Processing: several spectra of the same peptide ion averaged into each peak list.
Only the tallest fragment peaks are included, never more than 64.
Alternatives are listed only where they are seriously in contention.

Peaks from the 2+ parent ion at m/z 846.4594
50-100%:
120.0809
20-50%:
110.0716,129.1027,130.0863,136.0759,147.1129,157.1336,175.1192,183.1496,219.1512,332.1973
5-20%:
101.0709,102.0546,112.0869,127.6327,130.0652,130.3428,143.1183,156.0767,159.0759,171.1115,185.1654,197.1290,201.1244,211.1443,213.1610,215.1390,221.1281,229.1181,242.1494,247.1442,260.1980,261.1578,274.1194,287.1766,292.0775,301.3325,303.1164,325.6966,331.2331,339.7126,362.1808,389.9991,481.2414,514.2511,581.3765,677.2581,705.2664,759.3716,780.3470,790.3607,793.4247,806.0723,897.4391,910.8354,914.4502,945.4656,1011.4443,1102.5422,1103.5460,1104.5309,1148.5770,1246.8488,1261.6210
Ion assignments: 147.1129: y1+ +K; 260.1980: y2+ +I; 331.2331: y3+ +A; 581.3765: y5+ +HI; 1148.5770: y10+; 332.1973: b3+ +ALF; 129.1027: y1-H2O+; 130.0863: y1-NH3+; 945.4656: y8-NH3+; 157.1336: a2+; 102.0546: imm. E; 110.0716: imm. H; 120.0809: imm. F
ID: ALFVIDADHEHIAIK
Confidence in the match: high, 99%
Calculated mass: 1690.9043 Da
Matched intensity: 38%
Species: Escherichia coli

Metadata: Source organism: Escherichia coli. The peptide ions were fragmented by HCD.